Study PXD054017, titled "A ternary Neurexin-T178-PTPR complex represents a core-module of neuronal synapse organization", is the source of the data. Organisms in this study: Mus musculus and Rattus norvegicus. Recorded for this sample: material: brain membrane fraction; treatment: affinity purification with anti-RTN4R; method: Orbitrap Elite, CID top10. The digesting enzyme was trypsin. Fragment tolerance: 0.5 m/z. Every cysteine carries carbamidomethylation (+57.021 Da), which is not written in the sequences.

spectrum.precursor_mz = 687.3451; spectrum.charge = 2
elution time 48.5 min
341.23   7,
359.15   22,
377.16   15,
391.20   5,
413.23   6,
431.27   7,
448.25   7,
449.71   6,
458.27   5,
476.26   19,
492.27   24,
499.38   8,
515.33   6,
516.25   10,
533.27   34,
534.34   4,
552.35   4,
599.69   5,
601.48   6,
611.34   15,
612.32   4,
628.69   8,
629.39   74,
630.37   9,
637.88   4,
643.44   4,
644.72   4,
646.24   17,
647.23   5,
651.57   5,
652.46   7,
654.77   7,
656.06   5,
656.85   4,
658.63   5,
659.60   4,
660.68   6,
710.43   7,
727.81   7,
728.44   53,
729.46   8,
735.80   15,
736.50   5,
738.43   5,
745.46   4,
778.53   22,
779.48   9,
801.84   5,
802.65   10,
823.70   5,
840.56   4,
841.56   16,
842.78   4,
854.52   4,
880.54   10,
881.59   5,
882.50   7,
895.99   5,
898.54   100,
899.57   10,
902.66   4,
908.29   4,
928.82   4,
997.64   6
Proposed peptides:
#1 (fo)-FSNVGLVHTSER - 85%
#2 another sequence or form - 15%
PTMs: formylation on the N-terminus | Monoisotopic mass: 1372.6735 Da | Error: +1.5 ppm | Explained intensity: 69%
Fragment matches:
y8	898.54
y5	629.39
y6	728.44
b5	533.27
y4	492.27
b3-18	359.15
b4	476.26
b6	646.24
y7	841.56
b3	377.16
y5-18	611.34
b5-17	516.25
y8-18	880.54
y8 13C	899.57
y5 13C	630.37
y6 13C	729.46
y6-18	710.43
b8	882.50
a4	448.25
b5-18	515.33
y9	997.64
y3	391.20
b4-18	458.27
y8-18 13C	881.59
b6 13C	647.23
b5 13C	534.34
b7	745.46
a8	854.52